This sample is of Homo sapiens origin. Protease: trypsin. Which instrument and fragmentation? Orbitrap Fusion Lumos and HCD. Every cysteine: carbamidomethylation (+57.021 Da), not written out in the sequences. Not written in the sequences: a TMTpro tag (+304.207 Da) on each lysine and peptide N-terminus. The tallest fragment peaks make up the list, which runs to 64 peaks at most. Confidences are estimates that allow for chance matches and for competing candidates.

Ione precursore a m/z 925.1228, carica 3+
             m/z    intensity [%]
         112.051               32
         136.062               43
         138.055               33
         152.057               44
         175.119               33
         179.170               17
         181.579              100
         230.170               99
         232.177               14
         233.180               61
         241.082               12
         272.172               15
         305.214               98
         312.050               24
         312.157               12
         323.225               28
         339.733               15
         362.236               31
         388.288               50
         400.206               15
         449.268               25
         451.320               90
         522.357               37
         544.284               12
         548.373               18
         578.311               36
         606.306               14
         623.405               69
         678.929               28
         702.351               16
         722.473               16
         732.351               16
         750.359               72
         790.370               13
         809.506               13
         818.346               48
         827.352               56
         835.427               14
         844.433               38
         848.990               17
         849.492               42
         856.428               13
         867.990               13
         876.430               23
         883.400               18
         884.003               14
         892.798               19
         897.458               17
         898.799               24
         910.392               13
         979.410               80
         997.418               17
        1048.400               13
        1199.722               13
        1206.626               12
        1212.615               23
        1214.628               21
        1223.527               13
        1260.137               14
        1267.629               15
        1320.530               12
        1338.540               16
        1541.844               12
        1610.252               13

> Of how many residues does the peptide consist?
Its length is 17 residues.

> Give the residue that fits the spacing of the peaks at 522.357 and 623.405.
For a gap of 101.048, the match is threonine (T), with residue mass 101.048.

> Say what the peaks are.
305.214 tag ion, 362.236 b_1, 449.268 b_2, 451.320 y_1, 522.357 y_2, 578.311 b_3, 623.405 y_3, 722.473 y_4, 732.351 b_5-H2O, 750.359 b_5, 809.506 y_5, 848.990 y_10(2+), 910.392 b_6, 979.410 b_7-H3PO4, 1320.530 b_10-H3PO4

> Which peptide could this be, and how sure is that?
{"GSEGDCS(ph)PEDKNSVTAK": 0.98}

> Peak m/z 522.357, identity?
The ion at m/z 522.357 is y_2, corresponding to the last 2 residues (AK), charge 1+.

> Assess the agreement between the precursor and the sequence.
The mass error is +0.2 ppm, as the calculated m/z is 925.1226.